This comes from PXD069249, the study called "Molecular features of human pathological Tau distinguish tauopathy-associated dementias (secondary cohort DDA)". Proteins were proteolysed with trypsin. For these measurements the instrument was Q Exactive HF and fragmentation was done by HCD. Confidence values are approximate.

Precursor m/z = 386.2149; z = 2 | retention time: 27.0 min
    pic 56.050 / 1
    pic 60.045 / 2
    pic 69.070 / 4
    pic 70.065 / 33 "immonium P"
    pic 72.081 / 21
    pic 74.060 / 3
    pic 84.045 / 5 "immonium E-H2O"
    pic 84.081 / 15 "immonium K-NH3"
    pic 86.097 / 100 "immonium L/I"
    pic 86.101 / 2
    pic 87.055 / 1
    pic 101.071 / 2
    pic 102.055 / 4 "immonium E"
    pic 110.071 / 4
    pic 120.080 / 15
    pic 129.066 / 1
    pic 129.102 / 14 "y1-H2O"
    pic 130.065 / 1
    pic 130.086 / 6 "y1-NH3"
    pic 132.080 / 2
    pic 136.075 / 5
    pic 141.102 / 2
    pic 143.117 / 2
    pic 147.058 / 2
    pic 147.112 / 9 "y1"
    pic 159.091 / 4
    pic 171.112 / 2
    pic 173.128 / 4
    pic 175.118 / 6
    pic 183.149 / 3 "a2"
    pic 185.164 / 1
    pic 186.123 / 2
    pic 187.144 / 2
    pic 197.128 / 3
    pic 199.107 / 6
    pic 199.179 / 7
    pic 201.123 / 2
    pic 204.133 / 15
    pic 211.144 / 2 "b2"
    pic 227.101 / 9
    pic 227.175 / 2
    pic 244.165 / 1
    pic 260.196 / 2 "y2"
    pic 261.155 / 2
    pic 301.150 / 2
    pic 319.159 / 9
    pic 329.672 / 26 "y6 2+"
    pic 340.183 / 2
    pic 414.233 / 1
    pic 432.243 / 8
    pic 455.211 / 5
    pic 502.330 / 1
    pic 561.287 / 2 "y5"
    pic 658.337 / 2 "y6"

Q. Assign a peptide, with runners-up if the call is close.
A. IPGDELK
Reliability: 85%

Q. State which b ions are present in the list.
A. b2.

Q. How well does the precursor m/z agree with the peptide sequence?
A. -2.8 ppm, based on a calculated m/z of 386.2160.

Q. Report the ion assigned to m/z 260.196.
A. At m/z 260.196 the ion is y2, which denotes the last 2 residues (LK), charge 1+.